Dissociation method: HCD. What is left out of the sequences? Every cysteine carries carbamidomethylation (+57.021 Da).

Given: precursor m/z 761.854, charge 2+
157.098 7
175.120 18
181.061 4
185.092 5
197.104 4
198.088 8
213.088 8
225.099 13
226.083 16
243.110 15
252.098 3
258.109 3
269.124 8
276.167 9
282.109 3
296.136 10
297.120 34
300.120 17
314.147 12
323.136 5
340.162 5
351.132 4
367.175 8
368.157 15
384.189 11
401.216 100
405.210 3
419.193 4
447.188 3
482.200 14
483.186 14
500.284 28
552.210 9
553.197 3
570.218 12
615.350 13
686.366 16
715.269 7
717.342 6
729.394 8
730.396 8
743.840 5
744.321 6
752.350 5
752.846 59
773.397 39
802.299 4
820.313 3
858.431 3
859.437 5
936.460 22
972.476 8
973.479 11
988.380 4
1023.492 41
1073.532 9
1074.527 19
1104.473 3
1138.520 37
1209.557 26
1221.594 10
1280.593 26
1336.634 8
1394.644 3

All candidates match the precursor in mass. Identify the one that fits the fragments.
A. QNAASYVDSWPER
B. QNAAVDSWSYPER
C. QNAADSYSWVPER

C

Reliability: firm
Annotated peaks: [(175.120, "y1"), (225.099, "b2-H2O"), (226.083, "b2-NH3"), (243.110, "b2"), (258.109, "int(AAD)"), (296.136, "b3-H2O"), (297.120, "b3-NH3"), (314.147, "b3"), (367.175, "b4-H2O"), (368.157, "b4-NH3"), (384.189, "y3-NH3"), (401.216, "y3"), (482.200, "b5-H2O"), (483.186, "b5-NH3"), (500.284, "y4"), (570.218, "b6-NH3"), (686.366, "y5"), (752.846, "precursor-H2O²⁺"), (773.397, "y6"), (820.313, "b8-NH3"), (936.460, "y7"), (1023.492, "y8"), (1104.473, "b10-H2O"), (1138.520, "y9"), (1209.557, "y10"), (1280.593, "y11"), (1394.644, "y12")]